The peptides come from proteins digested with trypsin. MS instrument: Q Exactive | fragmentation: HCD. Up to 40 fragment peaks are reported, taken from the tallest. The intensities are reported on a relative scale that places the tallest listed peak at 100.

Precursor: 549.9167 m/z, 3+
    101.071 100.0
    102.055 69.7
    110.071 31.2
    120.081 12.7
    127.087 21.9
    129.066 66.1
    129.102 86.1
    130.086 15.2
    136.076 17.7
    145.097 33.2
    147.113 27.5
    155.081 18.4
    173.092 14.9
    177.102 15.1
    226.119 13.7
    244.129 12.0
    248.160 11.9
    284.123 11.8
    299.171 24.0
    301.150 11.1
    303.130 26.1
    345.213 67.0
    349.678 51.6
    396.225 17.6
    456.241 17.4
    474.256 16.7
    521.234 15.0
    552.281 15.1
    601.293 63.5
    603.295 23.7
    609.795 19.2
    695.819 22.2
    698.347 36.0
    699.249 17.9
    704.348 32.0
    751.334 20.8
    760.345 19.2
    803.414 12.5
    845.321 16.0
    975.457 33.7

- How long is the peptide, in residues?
  16 residues long.

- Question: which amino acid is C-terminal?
  Lysine (K).

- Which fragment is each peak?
  147.11 (y(1) +K), 248.16 (y(2) +T), 345.21 (y(3) +P), 474.26 (y(4) +E), 603.30 (y(5) +E), 704.35 (y(6) +T), 803.41 (y(7) +V), 975.46 (y(9) +GD), 552.28 (y(10)++ +K), 609.80 (y(11)++ +D), 695.82 (y(13)++ +GD), 760.35 (y(14)++ +E), 129.07 (b(2) +GA), 845.32 (b(9)), 129.10 (y(1)-H2O), 130.09 (y(1)-NH3), 456.24 (y(4)-H2O), 751.33 (y(14)-H2O++), 101.07 (a(2)), 244.13 (internal DK), 301.15 (internal DKG), 102.06 (immonium E)

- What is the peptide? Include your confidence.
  {"GAEGDDKGDVTEEPTK": "99%"}

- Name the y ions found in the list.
  y1, y2, y3, y4, y5, y6, y7, y9, y10, y11, y13 and y14.

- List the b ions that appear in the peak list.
  b2 and b9.